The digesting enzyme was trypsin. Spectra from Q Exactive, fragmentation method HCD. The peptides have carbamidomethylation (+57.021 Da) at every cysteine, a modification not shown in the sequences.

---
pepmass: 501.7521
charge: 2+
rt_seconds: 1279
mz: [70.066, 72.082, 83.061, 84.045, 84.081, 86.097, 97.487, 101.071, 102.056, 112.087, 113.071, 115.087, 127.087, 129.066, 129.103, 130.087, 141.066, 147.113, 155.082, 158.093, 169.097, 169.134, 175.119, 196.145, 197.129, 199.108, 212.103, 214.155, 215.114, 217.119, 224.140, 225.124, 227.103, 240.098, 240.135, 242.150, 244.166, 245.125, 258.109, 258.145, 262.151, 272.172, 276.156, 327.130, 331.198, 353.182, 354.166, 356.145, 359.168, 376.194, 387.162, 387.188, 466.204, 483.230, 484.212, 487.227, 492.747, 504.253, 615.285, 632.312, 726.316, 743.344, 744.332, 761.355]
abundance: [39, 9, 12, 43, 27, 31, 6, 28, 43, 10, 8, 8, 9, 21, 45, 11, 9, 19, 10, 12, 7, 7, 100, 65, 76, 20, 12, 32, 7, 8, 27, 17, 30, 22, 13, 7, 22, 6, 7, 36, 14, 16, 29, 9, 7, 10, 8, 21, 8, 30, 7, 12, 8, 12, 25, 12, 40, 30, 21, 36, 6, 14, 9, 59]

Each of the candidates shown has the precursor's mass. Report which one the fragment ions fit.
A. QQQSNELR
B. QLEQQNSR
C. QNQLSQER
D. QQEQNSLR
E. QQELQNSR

Chosen: B (QLEQQNSR). Match counts for b and y ions: 1 for A, 7 for B, 1 for C, 1 for D and 4 for E.

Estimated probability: 0.99
Assignments:
84.045: imm. E-H2O
86.097: imm. L/I
101.071: a1+
102.056: imm. E
112.087: imm. R-NH3
158.093: y1-NH3+
175.119: y1+
214.155: a2+
224.140: b2-H2O+
225.124: b2-NH3+
240.098: internal EQ-H2O
242.150: b2+
245.125: y2-NH3+
258.109: internal EQ
262.151: y2+
353.182: b3-H2O+
354.166: b3-NH3+
359.168: y3-NH3+
376.194: y3+
487.227: y4-NH3+
492.747: parent-H2O++
504.253: y4+
615.285: y5-NH3+
632.312: y5+
743.344: y6-H2O+
744.332: y6-NH3+
761.355: y6+